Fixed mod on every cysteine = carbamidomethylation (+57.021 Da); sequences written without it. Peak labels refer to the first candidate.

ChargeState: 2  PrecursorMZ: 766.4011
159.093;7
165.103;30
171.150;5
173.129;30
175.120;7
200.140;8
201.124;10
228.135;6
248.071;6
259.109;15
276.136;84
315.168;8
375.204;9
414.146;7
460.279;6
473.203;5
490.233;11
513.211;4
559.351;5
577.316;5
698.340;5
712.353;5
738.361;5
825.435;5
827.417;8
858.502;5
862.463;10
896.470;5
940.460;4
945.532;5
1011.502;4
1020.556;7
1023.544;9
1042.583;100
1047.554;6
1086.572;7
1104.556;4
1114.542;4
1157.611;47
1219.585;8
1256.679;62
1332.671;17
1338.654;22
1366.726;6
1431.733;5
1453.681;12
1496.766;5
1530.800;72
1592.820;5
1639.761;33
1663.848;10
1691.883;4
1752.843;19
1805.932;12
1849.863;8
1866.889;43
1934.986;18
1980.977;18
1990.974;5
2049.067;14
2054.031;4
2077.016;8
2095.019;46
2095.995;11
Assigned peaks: {"460.279": "y_4", "559.351": "y_5 +V", "858.502": "y_8 +GEI", "945.532": "y_9 +S", "1042.583": "y_10 +P", "1157.611": "y_11 +D", "1256.679": "y_12 +V", "276.136": "b_2 +FQ", "375.204": "b_3 +V", "490.233": "b_4 +D", "200.140": "y_2-H2O", "201.124": "y_2-NH3", "1366.726": "y_13-H2O", "259.109": "b_2-NH3", "473.203": "b_4-NH3"}
ID: FQVDPSGEIVELAK
Posterior probability: 0.99
Lower-ranked matches: none found
Mods: none; Chemical formula: C69H110N16O23; Explained intensity: 39%; Backbone bonds with an ion: 7 of 13; Protein match: MYG1 exonuclease (MYG1, Q9HB07); Protein positions: 254-267; Order not fixed by the main ion series: F1-Q2, G7-I9, E11-K14

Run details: Species of origin: Homo sapiens. Digestion protease: trypsin. Mass spectrometer used: Orbitrap Exploris 480. Fragment m/z values are singly charged equivalents where a charge could be assigned, and as recorded otherwise.